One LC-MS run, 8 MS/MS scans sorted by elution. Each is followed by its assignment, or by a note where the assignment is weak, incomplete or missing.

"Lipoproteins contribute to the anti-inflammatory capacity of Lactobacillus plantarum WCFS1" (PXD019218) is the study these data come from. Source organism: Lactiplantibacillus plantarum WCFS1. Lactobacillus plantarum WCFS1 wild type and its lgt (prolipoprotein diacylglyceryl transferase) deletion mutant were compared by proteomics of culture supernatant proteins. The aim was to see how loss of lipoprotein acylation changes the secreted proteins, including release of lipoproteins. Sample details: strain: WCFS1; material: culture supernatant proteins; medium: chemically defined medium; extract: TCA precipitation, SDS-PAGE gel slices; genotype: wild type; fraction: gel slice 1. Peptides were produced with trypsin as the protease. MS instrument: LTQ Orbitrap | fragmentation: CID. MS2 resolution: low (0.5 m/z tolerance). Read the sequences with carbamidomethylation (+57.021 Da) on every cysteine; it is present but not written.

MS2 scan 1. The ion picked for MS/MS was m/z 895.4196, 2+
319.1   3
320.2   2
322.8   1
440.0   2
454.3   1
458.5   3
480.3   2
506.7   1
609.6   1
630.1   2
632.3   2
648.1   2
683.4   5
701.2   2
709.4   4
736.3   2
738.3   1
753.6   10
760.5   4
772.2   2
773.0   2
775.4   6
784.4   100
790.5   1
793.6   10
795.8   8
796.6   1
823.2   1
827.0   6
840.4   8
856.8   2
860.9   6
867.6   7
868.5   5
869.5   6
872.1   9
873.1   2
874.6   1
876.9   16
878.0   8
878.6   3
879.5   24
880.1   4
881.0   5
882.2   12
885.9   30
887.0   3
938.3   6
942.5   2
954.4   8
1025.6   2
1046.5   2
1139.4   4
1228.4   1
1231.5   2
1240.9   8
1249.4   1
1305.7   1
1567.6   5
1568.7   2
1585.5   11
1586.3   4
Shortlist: no reliable match

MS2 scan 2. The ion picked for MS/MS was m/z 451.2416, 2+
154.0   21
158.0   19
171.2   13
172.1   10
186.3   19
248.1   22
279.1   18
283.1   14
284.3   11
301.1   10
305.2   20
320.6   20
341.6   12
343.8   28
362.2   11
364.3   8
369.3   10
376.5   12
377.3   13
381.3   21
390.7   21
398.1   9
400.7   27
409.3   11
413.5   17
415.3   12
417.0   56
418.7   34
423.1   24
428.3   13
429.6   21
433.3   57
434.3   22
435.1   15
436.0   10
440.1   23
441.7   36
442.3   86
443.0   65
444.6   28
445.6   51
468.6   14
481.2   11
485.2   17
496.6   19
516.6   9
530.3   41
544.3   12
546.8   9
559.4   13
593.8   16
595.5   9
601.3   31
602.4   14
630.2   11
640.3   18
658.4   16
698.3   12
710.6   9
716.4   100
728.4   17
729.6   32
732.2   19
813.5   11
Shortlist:
1. NADAIVNGK	0.70
Peak annotations: y7 = 716.4; precursor-H2O++ = 442.3; y4 = 417.0; y5 = 530.3; y6 = 601.3; a2 = 158.0; b5 = 485.2; y6 isotope = 602.4; b3-H2O = 283.1; b7 = 698.3

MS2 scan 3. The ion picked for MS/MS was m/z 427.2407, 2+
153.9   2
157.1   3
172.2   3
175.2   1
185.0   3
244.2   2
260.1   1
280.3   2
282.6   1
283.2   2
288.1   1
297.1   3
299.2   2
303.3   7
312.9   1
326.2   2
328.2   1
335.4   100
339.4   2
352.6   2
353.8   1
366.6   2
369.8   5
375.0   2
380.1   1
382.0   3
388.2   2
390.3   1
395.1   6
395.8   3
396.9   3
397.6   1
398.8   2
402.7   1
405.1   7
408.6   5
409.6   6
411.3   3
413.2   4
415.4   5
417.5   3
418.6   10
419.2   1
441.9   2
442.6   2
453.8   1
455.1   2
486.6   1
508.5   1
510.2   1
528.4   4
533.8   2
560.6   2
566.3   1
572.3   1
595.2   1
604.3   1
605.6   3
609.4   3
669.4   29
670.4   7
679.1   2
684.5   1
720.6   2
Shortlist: unknown

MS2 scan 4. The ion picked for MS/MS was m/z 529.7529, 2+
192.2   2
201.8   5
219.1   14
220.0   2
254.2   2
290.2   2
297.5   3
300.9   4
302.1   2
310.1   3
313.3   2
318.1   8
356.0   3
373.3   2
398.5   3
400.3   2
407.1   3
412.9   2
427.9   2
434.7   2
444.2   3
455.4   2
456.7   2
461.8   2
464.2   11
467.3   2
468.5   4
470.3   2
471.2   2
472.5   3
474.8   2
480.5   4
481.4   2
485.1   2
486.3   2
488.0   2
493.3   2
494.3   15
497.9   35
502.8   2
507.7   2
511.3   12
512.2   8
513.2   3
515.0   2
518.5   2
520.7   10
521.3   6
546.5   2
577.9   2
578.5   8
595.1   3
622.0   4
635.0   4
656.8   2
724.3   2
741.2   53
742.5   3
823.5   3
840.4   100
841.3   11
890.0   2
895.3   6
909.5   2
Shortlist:
1. AM(ox)VYNGPYK	0.98
Peak annotations: y7 = 840.4; y6 = 741.2; y8++ = 494.3; b2 = 219.1; y4 = 464.2; y7 isotope = 841.3; precursor-H2O++ = 520.7; b3 = 318.1; b8-NH3 = 895.3; b5 = 595.1; y3 = 407.1; y2 = 310.1

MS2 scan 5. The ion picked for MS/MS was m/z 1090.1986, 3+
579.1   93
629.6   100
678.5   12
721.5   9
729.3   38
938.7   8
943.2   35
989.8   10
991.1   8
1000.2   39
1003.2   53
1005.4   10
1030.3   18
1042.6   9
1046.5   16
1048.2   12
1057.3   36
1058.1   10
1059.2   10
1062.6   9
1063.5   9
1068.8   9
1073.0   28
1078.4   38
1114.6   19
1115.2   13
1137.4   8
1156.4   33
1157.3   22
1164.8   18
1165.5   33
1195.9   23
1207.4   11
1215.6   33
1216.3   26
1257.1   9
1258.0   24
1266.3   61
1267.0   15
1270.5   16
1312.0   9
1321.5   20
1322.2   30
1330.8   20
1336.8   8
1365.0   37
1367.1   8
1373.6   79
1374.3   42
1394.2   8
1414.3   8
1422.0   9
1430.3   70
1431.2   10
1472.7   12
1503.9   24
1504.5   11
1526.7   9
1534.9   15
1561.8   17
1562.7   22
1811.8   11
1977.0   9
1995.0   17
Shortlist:
1. YVM(ox)ISQTTTNDNNNQATVTPASGSYKFTAK	0.99
Peak annotations: y11++ = 579.1; y26++ = 1373.6; y27++ = 1430.3; y24++ = 1266.3; y28+++ = 1003.2; y19++ = 1000.2; y14++ = 729.3; b19++ or y20++ = 1057.3; y18++ = 943.2; y11 = 1156.4; y22++ = 1165.5; y23++ = 1215.6; y28++ = 1503.9; y11 isotope = 1157.3; y21++ = 1114.6; b29++ = 1561.8; b11 = 1270.5; b19-H2O++ = 1048.2; b16 = 1811.8; b28++ = 1526.7; y19-H2O++ = 991.1

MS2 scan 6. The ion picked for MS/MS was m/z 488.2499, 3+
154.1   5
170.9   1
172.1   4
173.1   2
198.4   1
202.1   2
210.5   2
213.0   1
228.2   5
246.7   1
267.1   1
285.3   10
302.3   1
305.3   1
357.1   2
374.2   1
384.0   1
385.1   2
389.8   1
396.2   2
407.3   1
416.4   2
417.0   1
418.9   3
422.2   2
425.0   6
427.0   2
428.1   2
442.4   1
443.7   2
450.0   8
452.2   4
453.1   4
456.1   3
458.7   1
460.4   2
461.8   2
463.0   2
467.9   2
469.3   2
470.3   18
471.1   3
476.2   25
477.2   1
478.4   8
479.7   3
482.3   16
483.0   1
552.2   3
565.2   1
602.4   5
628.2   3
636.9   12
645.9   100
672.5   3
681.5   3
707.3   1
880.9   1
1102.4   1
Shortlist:
1. TASTFYVEFNRK	0.98
Peak annotations: y10++ = 645.9; precursor-H2O+++ = 482.3; y10-H2O++ = 636.9; y2-H2O = 285.3; y7++ = 478.4; b8++ = 450.0; y9++ = 602.4; y11++ = 681.5; y8++ = 552.2; y11-H2O++ = 672.5; y7-H2O++ = 469.3

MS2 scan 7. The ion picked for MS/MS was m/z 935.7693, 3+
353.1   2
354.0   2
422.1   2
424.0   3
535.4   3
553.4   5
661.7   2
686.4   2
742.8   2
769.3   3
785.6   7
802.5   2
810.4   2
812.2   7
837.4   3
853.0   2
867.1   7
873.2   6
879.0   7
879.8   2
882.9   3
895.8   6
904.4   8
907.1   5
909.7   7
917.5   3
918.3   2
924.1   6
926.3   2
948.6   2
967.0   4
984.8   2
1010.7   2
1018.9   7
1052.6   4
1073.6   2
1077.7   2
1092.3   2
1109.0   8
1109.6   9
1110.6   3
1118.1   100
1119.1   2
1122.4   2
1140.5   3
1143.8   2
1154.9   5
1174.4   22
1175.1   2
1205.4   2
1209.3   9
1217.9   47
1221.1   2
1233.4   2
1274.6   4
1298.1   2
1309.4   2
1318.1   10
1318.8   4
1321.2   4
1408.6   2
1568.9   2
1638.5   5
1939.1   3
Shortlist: not identified

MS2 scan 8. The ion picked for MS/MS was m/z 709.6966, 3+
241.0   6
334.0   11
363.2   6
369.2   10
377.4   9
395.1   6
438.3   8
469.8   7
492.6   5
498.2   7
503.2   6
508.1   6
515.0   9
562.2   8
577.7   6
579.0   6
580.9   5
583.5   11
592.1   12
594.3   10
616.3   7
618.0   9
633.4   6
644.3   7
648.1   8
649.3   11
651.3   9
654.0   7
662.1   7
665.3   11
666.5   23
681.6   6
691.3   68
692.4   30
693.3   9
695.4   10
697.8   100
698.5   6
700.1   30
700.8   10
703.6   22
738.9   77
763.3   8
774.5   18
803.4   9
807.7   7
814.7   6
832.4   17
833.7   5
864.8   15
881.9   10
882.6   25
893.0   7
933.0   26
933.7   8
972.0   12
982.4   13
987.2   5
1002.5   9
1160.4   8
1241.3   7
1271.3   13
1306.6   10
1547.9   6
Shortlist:
1. DFTTDAAVPSAVDYNLTKAK	0.90
Peak annotations: y14++ = 738.9; y18++ = 933.0; y17++ or b17-H2O++ = 882.6; y13++ = 703.6; y15++ = 774.5; y12 = 1306.6; b6 = 651.3; b8-H2O = 803.4; b5-H2O or y10++ = 562.2; y12++ = 654.0; b10++ = 503.2; y15 = 1547.9